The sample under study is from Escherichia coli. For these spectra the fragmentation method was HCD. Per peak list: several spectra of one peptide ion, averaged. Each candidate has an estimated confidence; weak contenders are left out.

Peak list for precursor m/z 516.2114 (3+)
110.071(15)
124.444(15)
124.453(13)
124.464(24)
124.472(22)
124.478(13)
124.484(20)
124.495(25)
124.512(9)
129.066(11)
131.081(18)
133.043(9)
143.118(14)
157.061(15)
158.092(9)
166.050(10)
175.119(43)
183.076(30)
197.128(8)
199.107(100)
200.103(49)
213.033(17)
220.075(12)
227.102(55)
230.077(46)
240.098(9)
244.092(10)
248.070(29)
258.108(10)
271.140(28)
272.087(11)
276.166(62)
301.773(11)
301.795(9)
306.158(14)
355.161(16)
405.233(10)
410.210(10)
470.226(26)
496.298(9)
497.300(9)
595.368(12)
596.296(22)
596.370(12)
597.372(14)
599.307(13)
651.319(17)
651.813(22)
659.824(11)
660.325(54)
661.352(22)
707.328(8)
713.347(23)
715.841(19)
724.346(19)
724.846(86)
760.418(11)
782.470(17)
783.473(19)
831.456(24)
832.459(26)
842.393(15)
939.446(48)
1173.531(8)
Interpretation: SC[+57.0215]DNMPENGHVMR
Assignment confidence: very high, 99%
Other contenders: nothing close
Monoisotopic mass: 1545.6123 Da; Protein match: Uncharacterized oxidoreductase YdfI (ydfI, P77260); Protein positions: 181-193; Stretches of unproven order: S1-C2, D3-M5, G9-V11
Fragment matches:
ion	m/z
H immonium	110.071
C(cam) immonium	133.043
y1-NH3+	158.092
y1+	175.119
a2+	220.075
b2+	248.070
y2+	306.158
y8++	470.226
y5+	599.307
y6+	713.347
y7+	842.393
y8+	939.446